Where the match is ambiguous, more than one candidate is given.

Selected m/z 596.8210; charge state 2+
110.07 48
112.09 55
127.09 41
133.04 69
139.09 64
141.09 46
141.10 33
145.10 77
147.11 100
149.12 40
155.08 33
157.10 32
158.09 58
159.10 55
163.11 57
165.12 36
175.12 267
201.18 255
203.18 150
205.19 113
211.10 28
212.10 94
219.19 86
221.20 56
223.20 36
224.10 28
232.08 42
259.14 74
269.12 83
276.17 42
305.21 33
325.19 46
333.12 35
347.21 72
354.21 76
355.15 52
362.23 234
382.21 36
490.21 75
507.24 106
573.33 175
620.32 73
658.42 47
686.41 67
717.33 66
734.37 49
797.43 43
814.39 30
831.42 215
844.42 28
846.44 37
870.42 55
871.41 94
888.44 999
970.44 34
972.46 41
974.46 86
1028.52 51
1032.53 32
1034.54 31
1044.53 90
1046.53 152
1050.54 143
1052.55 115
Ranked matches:
#1 (itraq8)-GPNIC(cam)ATR 99%
Monoisotopic mass: 1191.6337 Da | Precursor mass error: -5.2 ppm | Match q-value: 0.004 | Neutral mass: 1191.627 Da | Termini: one end was not made by the enzyme | Stretches of unproven order: none
What each peak is:
  112.09 immonium R-NH3
  133.04 immonium C(cam)
  158.09 y1-NH3
  175.12 y1
  259.14 y2-NH3
  276.17 y2
  305.21 intact tag
  325.19 int. PNI
  333.12 int. C(cam)AT
  347.21 y3
  362.23 b1
  490.21 y4-NH3
  507.24 y4
  573.33 b3
  620.32 y5
  658.42 a4
  686.41 b4
  717.33 y6-NH3
  734.37 y6
  814.39 y7-NH3
  831.42 y7
  846.44 b5

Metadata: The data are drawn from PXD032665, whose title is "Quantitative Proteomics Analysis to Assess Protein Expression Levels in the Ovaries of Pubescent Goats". The biological source of the sample is Capra hircus. Sample details: strain: Anhui white goat; material: ovary; itraq mix: prepubertal and pubertal ovaries. Cleaved with trypsin. Acquired on Q Exactive HF.